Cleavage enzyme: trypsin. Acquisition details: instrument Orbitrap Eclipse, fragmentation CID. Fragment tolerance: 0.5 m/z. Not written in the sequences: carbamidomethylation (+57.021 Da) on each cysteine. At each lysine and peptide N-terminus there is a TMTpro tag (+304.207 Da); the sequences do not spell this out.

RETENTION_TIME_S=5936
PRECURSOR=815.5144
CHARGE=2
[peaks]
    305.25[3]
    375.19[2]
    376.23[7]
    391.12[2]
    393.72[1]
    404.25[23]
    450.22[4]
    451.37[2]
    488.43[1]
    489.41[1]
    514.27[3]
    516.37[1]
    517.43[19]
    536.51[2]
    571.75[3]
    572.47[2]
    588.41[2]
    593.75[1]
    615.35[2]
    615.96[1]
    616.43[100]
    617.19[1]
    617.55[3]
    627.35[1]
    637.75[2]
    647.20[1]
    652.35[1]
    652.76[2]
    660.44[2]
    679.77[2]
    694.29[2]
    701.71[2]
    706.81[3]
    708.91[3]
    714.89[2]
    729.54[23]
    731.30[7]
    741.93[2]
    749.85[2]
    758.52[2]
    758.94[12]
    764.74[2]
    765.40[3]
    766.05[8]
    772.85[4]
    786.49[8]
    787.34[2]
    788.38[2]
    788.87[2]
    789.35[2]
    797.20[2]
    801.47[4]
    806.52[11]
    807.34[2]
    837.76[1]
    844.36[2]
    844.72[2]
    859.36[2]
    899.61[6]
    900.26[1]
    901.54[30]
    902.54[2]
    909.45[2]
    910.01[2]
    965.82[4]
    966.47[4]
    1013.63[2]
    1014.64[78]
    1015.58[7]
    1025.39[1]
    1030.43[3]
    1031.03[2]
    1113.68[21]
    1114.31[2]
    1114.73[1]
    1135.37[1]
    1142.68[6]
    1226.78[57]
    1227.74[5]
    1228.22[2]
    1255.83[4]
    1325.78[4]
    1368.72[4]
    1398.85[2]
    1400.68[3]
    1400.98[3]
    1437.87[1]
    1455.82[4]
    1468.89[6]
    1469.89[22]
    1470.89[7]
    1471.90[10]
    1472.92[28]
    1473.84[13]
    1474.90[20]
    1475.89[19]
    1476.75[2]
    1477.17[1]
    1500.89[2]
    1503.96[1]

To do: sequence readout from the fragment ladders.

The neutral mass of the precursor (m/z 815.5144, 2+) is 1629.014 Da.

y ladder (C-terminus first), start = water + proton (19.018):
y? 901.54: +882.52 = an unresolved gap
y? 1014.64: +113.10 = L/I
y? 1113.68: +99.04 = V
y? 1226.78: +113.10 = L/I
What remains between the final y ion and the whole peptide (MH+)? 403.24 = V with the terminal +304.21

Stepping through the b ions from the N-terminus, beginning from a proton (1.007):
b1 404.25: +403.24 = V with the terminal +304.21
b2 517.43: +113.18 = L/I
b4 729.54: +212.11 = a gap (could be D + P, or L/I + V, in either order)
b5 786.49: +56.95 = G
b6 899.61: +113.12 = L/I
b? 1142.68: +243.07 = a gap (could be D + Q, or E + N, or G + W, or R + S, in either order)
b? 1255.83: +113.15 = L/I
b? 1455.82: +199.99 = a gap (could be A + E, or L/I + S, or T + V, in either order)
The whole peptide (MH+ - H2O) lies 156.19 above the last b ion, matching R

Sequence with mass gaps: VLVLGL[243.07]L[199.99]R. Read L as L or I.

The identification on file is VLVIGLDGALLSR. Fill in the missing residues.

243.07: DGA, 243.086 by calculation
199.99: LS, 200.116 by calculation
Calculated mass 1629.015 Da; observed 1629.014 Da.

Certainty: 0.99
Assigned peaks:
- 616.43: y6 or b3
- 1014.64: y10
- 1226.78: y12
- 901.54: y9
- 729.54: b4
- 404.25: b1
- 1113.68: y11
- 517.43: b2
- 806.52: precursor-H2O 2+
- 786.49: b5
- 376.23: a1
- 1015.58: y10 M+1
- 899.61: b6
- 1142.68: b9
- 1227.74: y12 M+1
- 1455.82: b12
- 1255.83: b10
- 902.54: y9 M+1
- 588.41: a3
- 758.52: a5
- 787.34: b5 M+1